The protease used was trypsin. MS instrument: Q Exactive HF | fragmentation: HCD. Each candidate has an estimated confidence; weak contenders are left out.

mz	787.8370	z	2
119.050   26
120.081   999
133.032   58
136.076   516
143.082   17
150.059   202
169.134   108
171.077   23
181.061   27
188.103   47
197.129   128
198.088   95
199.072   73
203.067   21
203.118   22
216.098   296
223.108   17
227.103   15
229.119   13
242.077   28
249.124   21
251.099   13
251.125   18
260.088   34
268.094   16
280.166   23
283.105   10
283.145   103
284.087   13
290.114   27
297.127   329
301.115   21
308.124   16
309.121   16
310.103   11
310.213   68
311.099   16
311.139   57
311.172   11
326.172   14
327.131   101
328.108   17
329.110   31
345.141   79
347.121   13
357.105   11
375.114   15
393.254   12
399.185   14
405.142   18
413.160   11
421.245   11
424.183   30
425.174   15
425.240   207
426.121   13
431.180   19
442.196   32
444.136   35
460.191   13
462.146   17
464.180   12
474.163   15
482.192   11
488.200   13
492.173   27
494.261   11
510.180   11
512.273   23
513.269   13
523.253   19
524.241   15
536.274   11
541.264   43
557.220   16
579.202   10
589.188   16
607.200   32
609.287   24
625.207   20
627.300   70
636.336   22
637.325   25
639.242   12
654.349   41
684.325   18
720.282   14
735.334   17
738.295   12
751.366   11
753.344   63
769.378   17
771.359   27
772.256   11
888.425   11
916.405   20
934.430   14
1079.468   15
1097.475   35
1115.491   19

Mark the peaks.
150.059: y1 +M
297.127: y2 +F
460.191: y3 +Y
216.098: b2 +NT
345.141: b3 +E
442.196: b4 +P
541.264: b5 +V
654.349: b6 +L
769.378: b7 +D
1115.491: b11
198.088: b2-H2O
199.072: b2-NH3
327.131: b3-H2O
424.183: b4-H2O
523.253: b5-H2O
524.241: b5-NH3
636.336: b6-H2O
637.325: b6-NH3
751.366: b7-H2O
1097.475: b11-H2O
188.103: a2
513.269: a5
169.134: int PV-CO
197.129: int PV
203.067: int DS
227.103: int EP
229.119: int LD
242.077: int SDG-H2O
260.088: int SDG
283.145: int YF-CO
290.114: int GSY-H2O
308.124: int GSY
310.213: int PVL
311.139: int YF
326.172: int EPV
347.121: int SDGS
375.114: int DSDG
425.240: int PVLD
431.180: int LDSD
512.273: int PVLDS
627.300: int PVLDSD
120.081: immonium F
136.076: immonium Y

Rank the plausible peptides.
NTEPVLDSDGSYFM (confidence 99%)

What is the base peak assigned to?
The peak at m/z 120.081 is assigned to immonium F, which represents the immonium ion of phenylalanine.

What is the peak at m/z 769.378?
The signal at m/z 769.378 is annotated b7: the first 7 residues (NTEPVLD), charge 1+.

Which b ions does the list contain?
b2, b3, b4, b5, b6, b7 and b11.